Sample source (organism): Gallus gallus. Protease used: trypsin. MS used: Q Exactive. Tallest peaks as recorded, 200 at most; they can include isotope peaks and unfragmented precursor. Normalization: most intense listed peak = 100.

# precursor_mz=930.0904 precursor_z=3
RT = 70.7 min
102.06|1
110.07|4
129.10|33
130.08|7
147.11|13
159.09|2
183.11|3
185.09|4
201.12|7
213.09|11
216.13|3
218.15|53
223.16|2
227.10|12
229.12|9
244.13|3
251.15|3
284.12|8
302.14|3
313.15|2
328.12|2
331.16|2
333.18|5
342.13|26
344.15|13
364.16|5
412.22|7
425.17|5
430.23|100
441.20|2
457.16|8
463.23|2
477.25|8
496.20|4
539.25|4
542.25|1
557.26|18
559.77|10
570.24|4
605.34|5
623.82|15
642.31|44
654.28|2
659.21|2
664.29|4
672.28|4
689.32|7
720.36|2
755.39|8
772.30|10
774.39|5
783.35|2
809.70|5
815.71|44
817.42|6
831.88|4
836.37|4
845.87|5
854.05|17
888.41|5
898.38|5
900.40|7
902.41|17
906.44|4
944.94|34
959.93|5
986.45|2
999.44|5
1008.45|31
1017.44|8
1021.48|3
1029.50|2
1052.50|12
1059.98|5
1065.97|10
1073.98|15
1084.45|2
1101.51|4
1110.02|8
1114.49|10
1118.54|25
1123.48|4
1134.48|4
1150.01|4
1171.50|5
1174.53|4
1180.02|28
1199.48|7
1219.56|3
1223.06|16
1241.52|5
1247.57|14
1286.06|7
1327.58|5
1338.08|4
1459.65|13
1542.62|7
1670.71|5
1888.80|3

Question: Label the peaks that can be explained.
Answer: y1 147.11, y2 218.15, y3 333.18, y4 430.23, y6 642.31, y7 755.39, y9 1021.48, y10 1118.54, y10++ 559.77, y11++ 623.82, y14++ 831.88, y16++ 944.94, y18++ 1052.50, y19++ 1110.02, y20++ 1174.53, y21++ 1223.06, y21+++ 815.71, y22+++ 854.05, y23++ 1338.08, b2 229.12, b3 344.15, b4 441.20, b5 570.24, b7 772.30, b8 900.40, b11 1241.52, b13 1542.62, b14 1670.71, b17++ 1017.44, b18++ 1073.98, b20++ 1180.02, b22++ 1286.06, y1-H2O 129.10, y4-H2O 412.22, y6-NH3++ 313.15, y10-NH3 1101.51, b20-NH3++ 1171.50, a2 201.12, int(DP) 213.09, int(SK) 216.13, int(HI-CO) 223.16, int(DK) 244.13, int(HI) 251.15, int(PDA) 284.12, int(DDP) 328.12, int(DSK) 331.16, int(DPE) 342.13, int(PEH) 364.16, int(PDPD) 425.17, int(DDPE) 457.16, int(HIPD) 463.23, int(PEHI) 477.25, int(PDPDA) 496.20, int(PEDSK) 557.26, int(PEHIPD) 689.32, immonium E 102.06, immonium H 110.07, immonium W 159.09

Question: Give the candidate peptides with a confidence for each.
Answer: IDDPEDSKPEDWDKPEHIPDPDAK (99%)